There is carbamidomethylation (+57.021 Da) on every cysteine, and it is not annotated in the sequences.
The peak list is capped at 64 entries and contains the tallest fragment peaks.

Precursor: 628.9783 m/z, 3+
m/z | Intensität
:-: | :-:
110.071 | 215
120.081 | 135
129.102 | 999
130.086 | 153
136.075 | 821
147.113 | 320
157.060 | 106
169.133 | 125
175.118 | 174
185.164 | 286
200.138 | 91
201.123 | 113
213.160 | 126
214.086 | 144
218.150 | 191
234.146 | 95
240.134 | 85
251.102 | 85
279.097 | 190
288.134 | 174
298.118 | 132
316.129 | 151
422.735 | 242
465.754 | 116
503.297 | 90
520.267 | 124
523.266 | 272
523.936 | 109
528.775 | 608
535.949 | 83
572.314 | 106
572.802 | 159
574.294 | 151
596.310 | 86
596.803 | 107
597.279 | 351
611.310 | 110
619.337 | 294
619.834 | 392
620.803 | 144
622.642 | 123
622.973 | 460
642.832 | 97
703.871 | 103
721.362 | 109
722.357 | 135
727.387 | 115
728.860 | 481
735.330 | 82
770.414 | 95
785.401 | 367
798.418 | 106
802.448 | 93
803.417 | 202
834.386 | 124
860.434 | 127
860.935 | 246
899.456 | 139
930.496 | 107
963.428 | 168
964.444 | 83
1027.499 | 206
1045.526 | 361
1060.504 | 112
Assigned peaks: 110.071 = imm H, 175.118 = y1, 288.134 = a2, 298.118 = b2-H2O, 316.129 = b2, 503.297 = y4, 523.936 = y14³⁺, 622.973 = precursor-H2O³⁺, 642.832 = y11²⁺, 727.387 = y6, 728.860 = y13²⁺, 735.330 = b13²⁺, 785.401 = y14²⁺, 798.418 = y7, 899.456 = y8
Candidates, best first:
  EWIGDEKQTASHSIQR [0.99]
Mods: none | Formula: C80H125N25O28 | Calculated monoisotopic mass: 1883.9126 Da | Share of listed intensity explained: 23% | Cleavages seen: 9 of 15 | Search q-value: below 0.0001 | Measured neutral mass: 1883.913 Da

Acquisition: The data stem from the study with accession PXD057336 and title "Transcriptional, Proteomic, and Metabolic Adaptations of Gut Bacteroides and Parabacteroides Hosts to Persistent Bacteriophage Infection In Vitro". The protease used was trypsin. Fragmentation was carried out by HCD, with Orbitrap Exploris 480 as the instrument.